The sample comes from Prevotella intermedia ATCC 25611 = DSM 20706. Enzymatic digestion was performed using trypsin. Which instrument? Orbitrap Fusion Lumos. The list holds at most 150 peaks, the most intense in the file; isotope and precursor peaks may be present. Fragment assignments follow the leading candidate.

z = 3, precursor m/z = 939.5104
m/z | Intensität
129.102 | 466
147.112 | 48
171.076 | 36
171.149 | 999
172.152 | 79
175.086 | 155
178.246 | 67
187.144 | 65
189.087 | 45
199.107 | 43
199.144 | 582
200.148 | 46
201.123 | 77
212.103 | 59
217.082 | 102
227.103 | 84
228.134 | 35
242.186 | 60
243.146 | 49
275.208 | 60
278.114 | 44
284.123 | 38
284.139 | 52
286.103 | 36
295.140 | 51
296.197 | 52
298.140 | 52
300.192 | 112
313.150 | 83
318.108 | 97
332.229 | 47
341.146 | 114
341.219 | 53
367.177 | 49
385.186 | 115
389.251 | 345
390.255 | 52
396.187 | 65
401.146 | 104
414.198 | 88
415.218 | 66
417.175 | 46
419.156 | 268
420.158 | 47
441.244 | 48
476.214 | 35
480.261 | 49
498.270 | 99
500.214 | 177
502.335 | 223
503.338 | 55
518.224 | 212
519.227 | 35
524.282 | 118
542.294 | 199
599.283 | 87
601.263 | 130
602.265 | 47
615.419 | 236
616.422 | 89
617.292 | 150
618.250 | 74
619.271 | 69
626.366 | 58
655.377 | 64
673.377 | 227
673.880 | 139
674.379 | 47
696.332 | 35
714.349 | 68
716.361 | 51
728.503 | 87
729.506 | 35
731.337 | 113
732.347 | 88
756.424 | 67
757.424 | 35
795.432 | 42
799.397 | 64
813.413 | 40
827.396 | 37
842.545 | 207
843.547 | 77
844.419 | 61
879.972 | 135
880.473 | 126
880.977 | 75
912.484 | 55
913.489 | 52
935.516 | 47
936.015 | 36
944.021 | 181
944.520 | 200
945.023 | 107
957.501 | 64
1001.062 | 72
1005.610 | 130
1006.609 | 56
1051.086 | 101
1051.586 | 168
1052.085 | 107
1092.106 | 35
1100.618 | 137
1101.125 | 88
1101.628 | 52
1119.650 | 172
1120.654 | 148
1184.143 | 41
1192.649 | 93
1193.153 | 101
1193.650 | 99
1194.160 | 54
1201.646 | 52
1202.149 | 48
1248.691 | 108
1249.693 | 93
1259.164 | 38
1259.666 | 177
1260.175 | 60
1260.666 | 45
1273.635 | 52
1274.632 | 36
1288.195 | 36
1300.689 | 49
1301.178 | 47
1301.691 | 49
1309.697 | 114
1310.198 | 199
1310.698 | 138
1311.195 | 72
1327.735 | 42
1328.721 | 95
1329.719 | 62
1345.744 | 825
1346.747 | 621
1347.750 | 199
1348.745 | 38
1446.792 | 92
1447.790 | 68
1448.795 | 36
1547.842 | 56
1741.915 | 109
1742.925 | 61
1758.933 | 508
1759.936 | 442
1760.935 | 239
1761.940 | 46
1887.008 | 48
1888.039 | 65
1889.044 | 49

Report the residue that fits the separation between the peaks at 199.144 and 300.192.
A residue mass of 101.048, that of threonine (T), matches the observed gap of 101.048.

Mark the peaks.
m/z 147.112: y1 +K
m/z 275.208: y2 +K
m/z 332.229: y3 +G
m/z 389.251: y4 +G
m/z 502.335: y5 +I
m/z 615.419: y6 +L
m/z 728.503: y7 +I
m/z 842.545: y8 +N
m/z 1005.610: y9 +Y
m/z 1119.650: y10 +N
m/z 1248.691: y11 +E
m/z 1345.744: y12 +P
m/z 673.377: y12^2
m/z 1446.792: y13 +T
m/z 1547.842: y14 +T
m/z 1758.933: y16 +PN
m/z 879.972: y16^2
m/z 944.021: y17^2 +K
m/z 1051.086: y19^2 +TI
m/z 1100.618: y20^2 +V
m/z 1201.646: y21^2 +W[Oxidation]
m/z 1259.164: y22^2 +D
m/z 1309.697: y23^2 +T
m/z 199.144: b2 +VV
m/z 300.192: b3 +T
m/z 415.218: b4 +D
m/z 617.292: b5 +W[Oxidation]
m/z 716.361: b6 +V
m/z 129.102: y1-H2O
m/z 1327.735: y12-H2O
m/z 1328.721: y12-NH3
m/z 1741.915: y16-NH3
m/z 1092.106: y20-NH3^2
m/z 1192.649: y21-H2O^2
m/z 1300.689: y23-H2O^2
m/z 599.283: b5-H2O
m/z 799.397: b7-H2O
m/z 912.484: b8-H2O
m/z 171.149: a2
m/z 189.087: int. TD-CO
m/z 199.107: int. TP
m/z 201.123: int. VT
m/z 212.103: int. PN
m/z 217.082: int. TD
m/z 227.103: int. PE
m/z 228.134: int. NI
m/z 242.186: int. IK
m/z 243.146: int. GGK
m/z 278.114: int. NY
m/z 295.140: int. PNT-H2O
m/z 313.150: int. PNT
m/z 318.108: int. DW[Oxidation]
m/z 341.146: int. PEN
m/z 341.219: int. NIL
m/z 401.146: int. TDW[Oxidation]-H2O
m/z 414.198: int. PNTT
m/z 417.175: int. DW[Oxidation]V
m/z 419.156: int. TDW[Oxidation]
m/z 441.244: int. KPNT
m/z 518.224: int. VTDW[Oxidation]
m/z 618.250: int. PENYN
m/z 731.337: int. PENYNI
m/z 172.152: a2 isotope
m/z 200.148: b2 isotope
m/z 390.255: y4 isotope
m/z 420.158: int. TDW[Oxidation] isotope
m/z 503.338: y5 isotope
m/z 519.227: int. VTDW[Oxidation] isotope
m/z 616.422: y6 isotope
m/z 673.880: y12^2 isotope
m/z 674.379: y12^2 2nd isotope
m/z 729.506: y7 isotope
m/z 843.547: y8 isotope
m/z 880.473: y16^2 isotope
m/z 880.977: y16^2 2nd isotope
m/z 913.489: b8-H2O isotope
m/z 944.520: y17^2 isotope
m/z 945.023: y17^2 2nd isotope
m/z 1006.609: y9 isotope
m/z 1051.586: y19^2 isotope
m/z 1052.085: y19^2 2nd isotope
m/z 1101.125: y20^2 isotope
m/z 1101.628: y20^2 2nd isotope
m/z 1120.654: y10 isotope
m/z 1193.153: y21-H2O^2 isotope
m/z 1193.650: y21-H2O^2 2nd isotope
m/z 1194.160: y21-H2O^2 3rd isotope
m/z 1202.149: y21^2 isotope
m/z 1249.693: y11 isotope
m/z 1310.198: y23^2 isotope
m/z 1310.698: y23^2 2nd isotope
m/z 1311.195: y23^2 3rd isotope
m/z 1329.719: y12-NH3 isotope
m/z 1346.747: y12 isotope
m/z 1347.750: y12 2nd isotope
m/z 1348.745: y12 3rd isotope
m/z 1447.790: y13 isotope
m/z 1448.795: y13 2nd isotope
m/z 1742.925: y16-NH3 isotope
m/z 1759.936: y16 isotope
m/z 1760.935: y16 2nd isotope
m/z 1761.940: y16 3rd isotope

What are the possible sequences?
VVTDW[Oxidation]VTIKPNTTPENYNILIGGKK [90%]

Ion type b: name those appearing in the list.
b2, b3, b4, b5 and b6.

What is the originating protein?
50S ribosomal protein L7/L12 (CUB97_02415, A0A2M8MB88), residues 257 to 281 (not unique: other genes encoding it, 1).